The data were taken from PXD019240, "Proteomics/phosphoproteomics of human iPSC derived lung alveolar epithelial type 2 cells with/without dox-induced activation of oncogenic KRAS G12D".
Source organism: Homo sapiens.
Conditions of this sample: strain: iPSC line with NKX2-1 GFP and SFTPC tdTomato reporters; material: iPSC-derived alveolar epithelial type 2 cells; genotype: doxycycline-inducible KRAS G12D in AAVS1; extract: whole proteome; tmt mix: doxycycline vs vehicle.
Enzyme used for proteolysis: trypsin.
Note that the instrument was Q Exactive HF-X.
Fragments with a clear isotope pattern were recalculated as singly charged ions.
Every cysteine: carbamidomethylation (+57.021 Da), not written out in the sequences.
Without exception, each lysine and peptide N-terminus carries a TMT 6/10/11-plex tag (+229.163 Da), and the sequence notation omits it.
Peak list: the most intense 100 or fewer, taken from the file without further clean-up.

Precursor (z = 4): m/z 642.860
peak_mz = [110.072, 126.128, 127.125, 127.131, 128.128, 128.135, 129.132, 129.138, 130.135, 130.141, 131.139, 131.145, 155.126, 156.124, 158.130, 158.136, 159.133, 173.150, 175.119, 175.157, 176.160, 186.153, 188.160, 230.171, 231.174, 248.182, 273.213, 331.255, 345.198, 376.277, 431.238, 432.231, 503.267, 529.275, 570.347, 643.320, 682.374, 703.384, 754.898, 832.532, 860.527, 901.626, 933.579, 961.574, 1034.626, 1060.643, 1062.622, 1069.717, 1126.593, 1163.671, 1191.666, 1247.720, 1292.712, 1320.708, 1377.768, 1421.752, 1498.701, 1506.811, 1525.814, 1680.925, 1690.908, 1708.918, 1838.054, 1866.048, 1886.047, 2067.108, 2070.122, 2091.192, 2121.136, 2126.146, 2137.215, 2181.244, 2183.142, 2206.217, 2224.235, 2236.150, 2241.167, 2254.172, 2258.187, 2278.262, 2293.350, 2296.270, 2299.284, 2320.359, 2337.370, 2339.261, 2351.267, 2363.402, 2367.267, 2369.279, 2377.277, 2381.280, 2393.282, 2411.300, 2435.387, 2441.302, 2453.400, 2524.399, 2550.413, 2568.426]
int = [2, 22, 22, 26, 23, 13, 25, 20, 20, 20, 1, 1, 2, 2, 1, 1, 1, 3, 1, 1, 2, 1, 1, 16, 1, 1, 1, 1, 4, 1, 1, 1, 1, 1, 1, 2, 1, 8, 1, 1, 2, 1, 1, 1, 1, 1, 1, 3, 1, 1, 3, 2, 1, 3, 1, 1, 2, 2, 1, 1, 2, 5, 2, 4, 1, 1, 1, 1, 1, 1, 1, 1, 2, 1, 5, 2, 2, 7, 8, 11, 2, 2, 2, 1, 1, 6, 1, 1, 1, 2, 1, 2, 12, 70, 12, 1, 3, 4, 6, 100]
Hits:
* DSAKTTEETSKPKDD: highly likely
Mods: only the fixed ones | Chemical formula: C98[13C]16H190N22[15N]4O39 | Cleavages seen: 13 of 14 | Protein: Calpastatin (CAST, P20810) | Protein positions: 694-708 | Species: Homo sapiens | Residues the ladder does not order: P12-K13
Fragment annotation:
* 126.128 = reporter
* 127.125 = reporter
* 127.131 = reporter
* 128.128 = reporter
* 128.135 = reporter
* 129.132 = reporter
* 129.138 = reporter
* 130.135 = reporter
* 130.141 = reporter
* 131.139 = reporter
* 131.145 = reporter
* 230.171 = intact tag
* 231.174 = intact tag isotope
* 345.198 = b1
* 432.231 = b2
* 503.267 = b3
* 703.384 = y4
* 754.898 = b10^2
* 832.532 = a4
* 860.527 = b4
* 933.579 = a5
* 961.574 = b5
* 1034.626 = a6
* 1060.643 = y5
* 1062.622 = b6
* 1163.671 = a7
* 1191.666 = b7
* 1292.712 = a8
* 1320.708 = b8
* 1377.768 = y8
* 1421.752 = b9
* 1506.811 = y9
* 1690.908 = y11-H2O
* 1708.918 = y11
* 1838.054 = a11
* 1866.048 = b11
* 2137.215 = y13
* 2206.217 = y14-H2O
* 2224.235 = y14
* 2320.359 = b13
* 2435.387 = b14
* 2568.426 = parent